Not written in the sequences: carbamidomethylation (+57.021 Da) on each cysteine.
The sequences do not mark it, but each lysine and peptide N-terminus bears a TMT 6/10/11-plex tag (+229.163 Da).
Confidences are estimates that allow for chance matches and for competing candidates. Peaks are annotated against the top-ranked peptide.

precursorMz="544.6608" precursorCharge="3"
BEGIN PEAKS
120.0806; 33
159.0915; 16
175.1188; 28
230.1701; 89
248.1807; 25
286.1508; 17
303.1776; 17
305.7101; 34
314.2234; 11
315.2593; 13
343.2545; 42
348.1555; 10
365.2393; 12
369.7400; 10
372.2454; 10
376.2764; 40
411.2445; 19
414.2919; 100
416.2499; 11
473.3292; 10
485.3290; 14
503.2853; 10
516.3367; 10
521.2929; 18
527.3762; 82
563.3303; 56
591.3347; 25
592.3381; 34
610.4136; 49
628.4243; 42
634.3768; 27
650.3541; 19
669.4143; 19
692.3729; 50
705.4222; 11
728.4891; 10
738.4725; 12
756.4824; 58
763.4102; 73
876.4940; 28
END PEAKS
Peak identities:
mz,ion
175.1188,y1 +R
303.1776,y2 +Q
563.3303,y4 +FL
692.3729,y5 +E
763.4102,y6 +A
876.4940,y7 +L
343.2545,b1 +L
414.2919,b2 +A
527.3762,b3 +L
628.4243,b4 +T
756.4824,b5 +Q
286.1508,y2-NH3
610.4136,b4-H2O
738.4725,b5-H2O
315.2593,a1
728.4891,a5
348.1555,int. AEF
120.0806,Imm-F
230.1701,cleaved tag
Possible peptides:
1) LALTQLAEFLQR - 99%
Modifications: only the fixed ones; Calculated mass: 1630.9609 Da; Mass error: -0.2 ppm; Share of listed intensity explained: 68%; Cleavages seen: 10 of 11; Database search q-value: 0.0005; Residues the ladder does not order: F9-L10

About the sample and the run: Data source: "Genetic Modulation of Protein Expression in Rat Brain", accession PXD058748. The analysed material came from Rattus norvegicus. The sample: material: whole brain. Protein digestion was performed with trypsin. Peptides were fragmented with HCD and the spectra were recorded on Orbitrap Fusion.